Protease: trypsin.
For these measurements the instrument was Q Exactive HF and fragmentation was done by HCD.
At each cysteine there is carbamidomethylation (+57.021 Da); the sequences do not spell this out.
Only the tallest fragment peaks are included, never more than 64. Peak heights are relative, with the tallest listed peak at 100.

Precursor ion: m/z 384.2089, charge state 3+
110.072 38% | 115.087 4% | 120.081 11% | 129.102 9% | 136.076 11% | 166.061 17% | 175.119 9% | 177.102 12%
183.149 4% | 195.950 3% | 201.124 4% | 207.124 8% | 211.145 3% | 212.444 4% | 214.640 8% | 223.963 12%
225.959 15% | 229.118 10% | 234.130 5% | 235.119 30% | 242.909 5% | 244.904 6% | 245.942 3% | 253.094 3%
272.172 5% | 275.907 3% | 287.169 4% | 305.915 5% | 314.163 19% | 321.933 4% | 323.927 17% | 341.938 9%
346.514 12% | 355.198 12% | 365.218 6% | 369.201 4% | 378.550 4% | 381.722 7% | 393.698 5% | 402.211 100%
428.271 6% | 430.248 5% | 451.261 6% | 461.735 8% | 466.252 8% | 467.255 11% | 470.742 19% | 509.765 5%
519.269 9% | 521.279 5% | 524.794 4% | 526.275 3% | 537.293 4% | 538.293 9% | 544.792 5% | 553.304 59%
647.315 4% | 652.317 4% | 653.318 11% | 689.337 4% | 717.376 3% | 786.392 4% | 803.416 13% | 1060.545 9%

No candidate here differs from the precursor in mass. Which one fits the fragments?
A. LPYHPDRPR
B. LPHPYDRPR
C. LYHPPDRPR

(B)

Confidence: 0.99
Labelled peaks:
| m/z | ion |
|---|---|
| 110.072 | imm H |
| 136.076 | imm Y |
| 175.119 | y1 |
| 183.149 | a2 |
| 211.145 | b2 |
| 214.640 | y3 2+ |
| 272.172 | y2 |
| 314.163 | y7 3+ |
| 346.514 | y8 3+ |
| 393.698 | y6-NH3 2+ |
| 402.211 | y6 2+ |
| 428.271 | y3 |
| 461.735 | y7-H2O 2+ |
| 470.742 | y7 2+ |
| 519.269 | y8 2+ |
| 526.275 | y4-NH3 |
| 689.337 | y5-NH3 |
| 786.392 | y6-NH3 |
| 803.416 | y6 |